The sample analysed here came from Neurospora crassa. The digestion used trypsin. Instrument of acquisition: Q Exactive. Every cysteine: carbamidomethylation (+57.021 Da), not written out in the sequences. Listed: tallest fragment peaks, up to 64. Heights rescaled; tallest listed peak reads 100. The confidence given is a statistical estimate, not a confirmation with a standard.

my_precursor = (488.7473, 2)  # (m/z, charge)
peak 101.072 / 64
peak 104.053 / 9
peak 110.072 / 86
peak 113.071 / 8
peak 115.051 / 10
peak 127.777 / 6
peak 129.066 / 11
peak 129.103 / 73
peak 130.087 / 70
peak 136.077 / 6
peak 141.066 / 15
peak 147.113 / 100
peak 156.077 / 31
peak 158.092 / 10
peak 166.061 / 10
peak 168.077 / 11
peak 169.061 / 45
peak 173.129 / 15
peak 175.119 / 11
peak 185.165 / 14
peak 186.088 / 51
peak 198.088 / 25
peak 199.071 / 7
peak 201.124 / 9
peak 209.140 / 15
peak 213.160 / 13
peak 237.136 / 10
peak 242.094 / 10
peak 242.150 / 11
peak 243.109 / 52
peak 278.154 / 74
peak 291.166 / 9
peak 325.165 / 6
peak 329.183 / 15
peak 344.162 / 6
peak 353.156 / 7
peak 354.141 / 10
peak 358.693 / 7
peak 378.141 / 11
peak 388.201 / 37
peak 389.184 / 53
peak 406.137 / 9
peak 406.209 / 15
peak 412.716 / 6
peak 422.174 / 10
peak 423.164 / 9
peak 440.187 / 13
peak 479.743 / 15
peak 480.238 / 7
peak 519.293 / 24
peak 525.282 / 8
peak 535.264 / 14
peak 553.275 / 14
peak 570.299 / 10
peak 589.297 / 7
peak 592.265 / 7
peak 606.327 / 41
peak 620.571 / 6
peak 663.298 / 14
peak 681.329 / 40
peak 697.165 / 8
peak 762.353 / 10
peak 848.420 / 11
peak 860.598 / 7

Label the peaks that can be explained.
y1 = 147.113, y2 = 278.154, y3 = 406.209, y4 = 519.293, y5 = 606.327, y8 = 848.420, b2 = 186.088, b3 = 243.109, y1-H2O = 129.103, y1-NH3 = 130.087, y3-H2O = 388.201, y3-NH3 = 389.184, y5-NH3 = 589.297, y6-H2O^2+ = 358.693, b2-H2O = 168.077, b2-NH3 = 169.061, b4-H2O = 353.156, b4-NH3 = 354.141, b5-H2O = 440.187, b6-H2O = 553.275, b7-H2O = 681.329, a1 = 101.072, a2 = 158.092, p-H2O^2+ = 479.743, p-NH3^2+ = 480.238, internal-GG = 115.051, internal-SL-CO = 173.129, internal-SL = 201.124, internal-LQ = 242.150, internal-QSL = 329.183, M immonium = 104.053

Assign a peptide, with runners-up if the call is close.
QGGQSLQMK (confidence 99%)

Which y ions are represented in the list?
y1, y2, y3, y4, y5 and y8.

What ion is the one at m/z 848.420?
That peak, m/z 848.420, is y8: the last 8 residues (GGQSLQMK), charge 1+.

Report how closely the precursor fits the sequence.
The computed m/z is 488.7477; the error is therefore -0.7 ppm.

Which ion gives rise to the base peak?
That's y1 at m/z 147.113, in other words the last residue (K), charge 1+.